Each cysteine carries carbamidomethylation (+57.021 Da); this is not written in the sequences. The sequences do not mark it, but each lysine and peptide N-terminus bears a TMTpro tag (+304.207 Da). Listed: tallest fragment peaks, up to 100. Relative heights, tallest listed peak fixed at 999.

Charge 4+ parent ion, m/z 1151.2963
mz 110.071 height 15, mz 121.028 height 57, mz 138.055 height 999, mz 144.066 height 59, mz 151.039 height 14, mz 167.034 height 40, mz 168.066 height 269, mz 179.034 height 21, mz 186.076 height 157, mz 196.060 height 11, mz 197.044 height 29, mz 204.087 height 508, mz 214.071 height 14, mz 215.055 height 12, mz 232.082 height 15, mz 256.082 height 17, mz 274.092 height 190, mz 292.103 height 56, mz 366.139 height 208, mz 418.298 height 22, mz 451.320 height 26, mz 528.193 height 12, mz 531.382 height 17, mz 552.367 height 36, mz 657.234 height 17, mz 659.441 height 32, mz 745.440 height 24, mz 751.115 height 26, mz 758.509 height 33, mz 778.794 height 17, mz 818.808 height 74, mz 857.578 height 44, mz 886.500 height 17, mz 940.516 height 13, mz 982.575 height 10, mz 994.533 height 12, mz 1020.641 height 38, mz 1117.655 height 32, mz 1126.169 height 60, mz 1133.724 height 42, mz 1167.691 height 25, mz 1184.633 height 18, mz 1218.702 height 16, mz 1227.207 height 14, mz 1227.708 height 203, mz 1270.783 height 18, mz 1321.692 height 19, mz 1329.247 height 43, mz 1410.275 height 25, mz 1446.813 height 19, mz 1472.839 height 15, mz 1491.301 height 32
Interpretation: no reliable match

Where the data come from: Source organism: Homo sapiens. The digestion used trypsin. Instrument: Orbitrap Ascend, HCD.